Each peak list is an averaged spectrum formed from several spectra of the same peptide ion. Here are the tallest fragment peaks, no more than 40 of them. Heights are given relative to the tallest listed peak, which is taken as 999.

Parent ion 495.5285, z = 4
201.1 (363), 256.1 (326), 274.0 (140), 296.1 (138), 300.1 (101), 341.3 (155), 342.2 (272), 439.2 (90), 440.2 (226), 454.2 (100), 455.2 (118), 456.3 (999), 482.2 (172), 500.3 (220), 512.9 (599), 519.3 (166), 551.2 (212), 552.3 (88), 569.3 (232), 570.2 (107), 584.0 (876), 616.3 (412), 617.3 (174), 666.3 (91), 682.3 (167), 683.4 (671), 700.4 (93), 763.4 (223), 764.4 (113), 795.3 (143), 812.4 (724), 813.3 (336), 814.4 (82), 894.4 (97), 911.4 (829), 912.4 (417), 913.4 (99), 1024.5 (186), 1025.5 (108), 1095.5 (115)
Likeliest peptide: LGESLISLAAIVENEHKR - 0.99
PTMs: none | Residues whose order the peaks leave open: L1-E3, S4-L5, I6-S7, H16-R18
Fragment annotation: b3 300.1; y5^2 342.2; y3 440.2; y7^2 or y12^3 456.3; b5-H2O 482.2; b5 500.3; y8^2 512.9; y4-H2O 551.2; y4 569.3; y4 iso1 570.2; y10^2 584.0; y5-NH3 666.3; b7-H2O 682.3; y5 683.4; b7 700.4; y6-NH3 or b8-H2O 795.3; y6 812.4; y7 911.4; y7 iso1 912.4; y8 1024.5; y8 iso1 1025.5; y9 1095.5

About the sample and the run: Material from Zea mays was analysed. Peptide fragmentation: HCD. The fragment scans are low resolution (about ±0.5 m/z).